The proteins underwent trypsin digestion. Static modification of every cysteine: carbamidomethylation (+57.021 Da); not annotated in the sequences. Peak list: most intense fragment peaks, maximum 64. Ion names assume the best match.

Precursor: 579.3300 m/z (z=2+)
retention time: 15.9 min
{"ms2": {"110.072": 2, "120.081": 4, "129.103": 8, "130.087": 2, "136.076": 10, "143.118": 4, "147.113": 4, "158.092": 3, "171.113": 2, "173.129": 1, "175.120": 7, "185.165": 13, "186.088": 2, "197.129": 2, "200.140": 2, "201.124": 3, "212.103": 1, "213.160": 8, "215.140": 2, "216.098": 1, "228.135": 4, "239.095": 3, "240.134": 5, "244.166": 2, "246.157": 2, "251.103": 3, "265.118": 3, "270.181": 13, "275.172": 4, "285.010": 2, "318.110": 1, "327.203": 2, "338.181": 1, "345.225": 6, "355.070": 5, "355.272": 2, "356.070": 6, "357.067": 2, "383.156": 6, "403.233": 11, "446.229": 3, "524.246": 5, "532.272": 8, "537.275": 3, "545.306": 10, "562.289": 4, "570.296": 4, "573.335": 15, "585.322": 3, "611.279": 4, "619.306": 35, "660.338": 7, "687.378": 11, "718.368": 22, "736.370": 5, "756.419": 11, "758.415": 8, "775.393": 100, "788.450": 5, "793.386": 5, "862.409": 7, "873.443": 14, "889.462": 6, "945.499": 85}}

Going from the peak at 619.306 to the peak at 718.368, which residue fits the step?
The difference is 99.062, which corresponds to valine (V), residue mass 99.068.

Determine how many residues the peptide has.
Its length is 13 residues.

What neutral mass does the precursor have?
Computed: 1156.645 Da. Method: (m/z − 1.00728) × 2.

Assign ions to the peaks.
147.113: y1 +K, 275.172: y3 +GA, 403.233: y5 +GA, 532.272: y6 +E, 619.306: y7 +S, 718.368: y8 +V, 775.393: y9 +G, 945.499: y11 +GI, 213.160: b2 +VL, 270.181: b3 +G, 129.103: y1-H2O, 130.087: y1-NH3, 200.140: y2-H2O, 201.124: y2-NH3, 185.165: a2, 143.118: LG-CO internal, 171.113: LG internal, 228.135: GIG internal, 327.203: GIGV internal

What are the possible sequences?
* VLGIGVSEGAGAK 0.99
Likely co-fragmented peptide: QGVDADINGLR, 2+, precursor 579.30. Ions: 175.120: y1, 186.088: b2, 345.225: y3, 687.378: y6, 758.415: y7, 873.443: y8